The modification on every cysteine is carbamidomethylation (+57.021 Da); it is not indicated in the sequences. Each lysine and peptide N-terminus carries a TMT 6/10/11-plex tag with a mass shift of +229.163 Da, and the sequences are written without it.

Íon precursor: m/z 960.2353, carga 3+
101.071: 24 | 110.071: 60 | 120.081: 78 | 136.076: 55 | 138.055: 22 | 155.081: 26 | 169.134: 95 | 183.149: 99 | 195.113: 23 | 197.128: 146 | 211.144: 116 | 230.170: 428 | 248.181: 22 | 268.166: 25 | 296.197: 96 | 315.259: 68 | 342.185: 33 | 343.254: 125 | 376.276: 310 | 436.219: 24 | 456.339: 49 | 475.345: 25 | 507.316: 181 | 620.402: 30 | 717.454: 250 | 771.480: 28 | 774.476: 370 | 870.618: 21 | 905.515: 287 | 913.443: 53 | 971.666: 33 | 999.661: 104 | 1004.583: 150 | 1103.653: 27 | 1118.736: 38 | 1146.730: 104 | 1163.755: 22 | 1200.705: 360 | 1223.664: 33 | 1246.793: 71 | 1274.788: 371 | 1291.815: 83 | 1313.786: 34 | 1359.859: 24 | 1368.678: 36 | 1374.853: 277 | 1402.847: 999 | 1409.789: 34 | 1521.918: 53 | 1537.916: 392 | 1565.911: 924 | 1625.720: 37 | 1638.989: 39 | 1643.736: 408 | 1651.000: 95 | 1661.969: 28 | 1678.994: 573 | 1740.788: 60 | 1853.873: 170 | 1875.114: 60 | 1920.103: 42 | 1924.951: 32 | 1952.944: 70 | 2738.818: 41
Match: ILGKEFQQYLPVVMGPLMK (confidence 99%)
Molecular formula: C127[13C]12H227N26[15N]3O31S2
Error: +0.3 ppm
Cleavages seen: 17 of 18
Protein: Importin-5 (IPO5, O00410)
Position in protein: 614-632
Observed mass: 2877.684 Da
Order not fixed by the main ion series: G3-K4
Peaks accounted for:
101.071: 24 = immonium Q | 110.071: 60 = unknown | 120.081: 78 = immonium F | 136.076: 55 = immonium Y | 138.055: 22 = unknown | 155.081: 26 = internal GP | 169.134: 95 = internal PV-CO | 183.149: 99 = internal LP-CO | 195.113: 23 = unknown | 197.128: 146 = internal PV | 211.144: 116 = internal LP | 230.170: 428 = tag ion | 248.181: 22 = unknown | 268.166: 25 = internal GPL | 296.197: 96 = internal PVV | 315.259: 68 = a1 | 342.185: 33 = internal PLM | 343.254: 125 = b1 | 376.276: 310 = y1 | 436.219: 24 = unknown | 456.339: 49 = b2 | 475.345: 25 = unknown | 507.316: 181 = y2 | 620.402: 30 = y3 | 717.454: 250 = y4 | 771.480: 28 = unknown | 774.476: 370 = y5 | 870.618: 21 = b4 | 905.515: 287 = y6 | 913.443: 53 = unknown | 971.666: 33 = a5 | 999.661: 104 = b5 | 1004.583: 150 = y7 | 1103.653: 27 = y8 | 1118.736: 38 = a6 | 1146.730: 104 = b6 | 1163.755: 22 = unknown | 1200.705: 360 = y9 | 1223.664: 33 = unknown | 1246.793: 71 = a7 | 1274.788: 371 = b7 | 1291.815: 83 = unknown | 1313.786: 34 = y10 | 1359.859: 24 = unknown | 1368.678: 36 = unknown | 1374.853: 277 = a8 | 1402.847: 999 = b8 | 1409.789: 34 = unknown | 1521.918: 53 = unknown | 1537.916: 392 = a9 | 1565.911: 924 = b9 | 1625.720: 37 = unknown | 1638.989: 39 = unknown | 1643.736: 408 = unknown | 1651.000: 95 = a10 | 1661.969: 28 = b10-NH3 | 1678.994: 573 = b10 | 1740.788: 60 = unknown | 1853.873: 170 = unknown | 1875.114: 60 = b12 | 1920.103: 42 = unknown | 1924.951: 32 = unknown | 1952.944: 70 = unknown | 2738.818: 41 = unknown

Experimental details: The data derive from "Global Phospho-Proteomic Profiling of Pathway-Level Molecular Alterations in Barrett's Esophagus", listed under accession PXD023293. The material is from Homo sapiens. Experimental condition: material: esophageal biopsy; multiplexed: Barrett's esophagus, paired adjacent normal and non-Barrett's control biopsies. Cleavage enzyme: trypsin. Data were collected on Q Exactive HF-X. Multiply charged fragments may be listed at their singly charged m/z, since the data were charge-deconvoluted.